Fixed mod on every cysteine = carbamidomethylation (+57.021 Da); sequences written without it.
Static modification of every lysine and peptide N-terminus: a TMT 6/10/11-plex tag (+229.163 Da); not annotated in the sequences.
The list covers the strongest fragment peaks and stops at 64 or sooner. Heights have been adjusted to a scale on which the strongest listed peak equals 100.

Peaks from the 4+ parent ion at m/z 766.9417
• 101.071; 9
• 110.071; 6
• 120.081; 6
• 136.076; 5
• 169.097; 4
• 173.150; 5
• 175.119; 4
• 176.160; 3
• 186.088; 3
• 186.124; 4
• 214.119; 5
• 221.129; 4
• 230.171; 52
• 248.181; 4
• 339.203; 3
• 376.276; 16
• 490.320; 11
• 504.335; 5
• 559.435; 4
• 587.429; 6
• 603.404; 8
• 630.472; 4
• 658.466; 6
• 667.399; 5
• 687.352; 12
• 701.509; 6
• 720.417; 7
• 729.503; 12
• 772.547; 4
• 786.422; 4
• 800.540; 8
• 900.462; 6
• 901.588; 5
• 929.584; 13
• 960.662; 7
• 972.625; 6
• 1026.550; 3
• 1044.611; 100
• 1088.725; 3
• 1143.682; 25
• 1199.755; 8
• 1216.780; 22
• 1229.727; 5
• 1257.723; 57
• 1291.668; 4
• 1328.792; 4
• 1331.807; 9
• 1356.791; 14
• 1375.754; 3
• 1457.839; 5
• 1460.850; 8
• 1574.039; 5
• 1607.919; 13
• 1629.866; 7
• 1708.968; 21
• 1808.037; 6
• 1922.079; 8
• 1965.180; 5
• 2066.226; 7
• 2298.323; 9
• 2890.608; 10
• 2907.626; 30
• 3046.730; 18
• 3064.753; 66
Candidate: KAAAEDVNVTFEDQQKINK, probability 99%
PTMs: only the fixed ones; Molecular formula: C124[13C]16H230N30[15N]4O41; Theoretical neutral mass: 3063.7376 Da; Intensity explained: 76%; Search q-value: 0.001; Organism: Homo sapiens; Observed mass: 3063.738 Da; Stretches of unproven order: none
Explained peaks: immonium Q 101.071; immonium F 120.081; int VN-CO 186.124; int VN 214.119; tag ion 230.171; y1+ 376.276; y2+ 490.320; a1+ 559.435; b1+ 587.429; y3+ 603.404; a2+ 630.472; b2+ 658.466; a3+ 701.509; b10-H2O++ 720.417; b3+ 729.503; a4+ 772.547; b4+ 800.540; a5+ 901.588; b5+ 929.584; y4+ 960.662; b6+ 1044.611; y5+ 1088.725; b7+ 1143.682; y6-NH3+ 1199.755; y6+ 1216.780; a8+ 1229.727; b8+ 1257.723; a9+ 1328.792; y7+ 1331.807; b9+ 1356.791; b10+ 1457.839; y8+ 1460.850; y9+ 1607.919; y10+ 1708.968; y11+ 1808.037; y12+ 1922.079; precursor+ 3064.753

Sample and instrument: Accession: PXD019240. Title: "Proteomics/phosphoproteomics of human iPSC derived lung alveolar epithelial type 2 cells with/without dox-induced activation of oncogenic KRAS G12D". Biological source: Homo sapiens. Recorded for this sample: strain: iPSC line with NKX2-1 GFP and SFTPC tdTomato reporters; material: iPSC-derived alveolar epithelial type 2 cells; genotype: doxycycline-inducible KRAS G12D in AAVS1; extract: whole proteome; tmt mix: doxycycline vs vehicle. Proteins were cut into peptides with trypsin. Note that the instrument was Q Exactive HF-X. Processing: isotope clusters collapsed and converted to charge 1; other peaks left as measured.